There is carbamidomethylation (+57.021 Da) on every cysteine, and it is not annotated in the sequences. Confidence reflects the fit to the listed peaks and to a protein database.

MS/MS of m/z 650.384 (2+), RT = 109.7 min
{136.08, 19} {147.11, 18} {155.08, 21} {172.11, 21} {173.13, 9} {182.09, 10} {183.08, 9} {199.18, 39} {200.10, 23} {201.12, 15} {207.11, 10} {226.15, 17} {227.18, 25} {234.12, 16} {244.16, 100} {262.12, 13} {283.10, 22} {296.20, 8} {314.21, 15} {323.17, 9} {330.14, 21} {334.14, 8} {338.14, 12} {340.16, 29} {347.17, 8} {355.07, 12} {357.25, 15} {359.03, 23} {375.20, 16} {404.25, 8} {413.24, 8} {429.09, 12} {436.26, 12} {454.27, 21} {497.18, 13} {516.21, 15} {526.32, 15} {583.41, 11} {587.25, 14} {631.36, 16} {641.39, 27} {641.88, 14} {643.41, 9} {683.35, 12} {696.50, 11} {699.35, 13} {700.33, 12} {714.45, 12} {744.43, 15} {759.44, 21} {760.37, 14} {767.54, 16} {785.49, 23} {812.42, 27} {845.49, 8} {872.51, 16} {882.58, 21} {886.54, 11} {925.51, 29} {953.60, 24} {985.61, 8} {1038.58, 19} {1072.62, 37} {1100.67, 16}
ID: QAFADALLIIPK
Est. probability: 99%
Modified residues: none | Elemental formula: C62H102N14O16 | Bond coverage: 9 of 11 | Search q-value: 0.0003 | Precursor neutral mass: 1298.753 Da | Order taken from the database: Q1-A2
Peak labels:
* 147.11 = y1
* 244.16 = y2
* 357.25 = y3
* 583.41 = y5
* 696.50 = y6
* 767.54 = y7
* 882.58 = y8
* 953.60 = y9
* 1100.67 = y10
* 200.10 = b2
* 347.17 = b3
* 226.15 = y2-18
* 182.09 = b2-18
* 183.08 = b2-17
* 330.14 = b3-17
* 516.21 = b5-17
* 587.25 = b6-17
* 699.35 = b7-18
* 700.33 = b7-17
* 812.42 = b8-18
* 925.51 = b9-18
* 1038.58 = b10-18
* 172.11 = a2
* 641.39 = prec-18(2+)
* 641.88 = prec-17(2+)
* 199.18 = int(LL-28)
* 227.18 = int(LL)
* 334.14 = int(FAD)
* 413.24 = int(DALL)

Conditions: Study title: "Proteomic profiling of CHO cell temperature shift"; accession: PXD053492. Origin (species): Cricetulus griseus. Experimental condition: strain: CHO-K1 (monoclonal antibody producing); material: cells; medium: SFM-II; treatment: temperature shift to 31 °C. The protein sample was treated with trypsin for digestion. Acquired on Orbitrap Eclipse with HCD.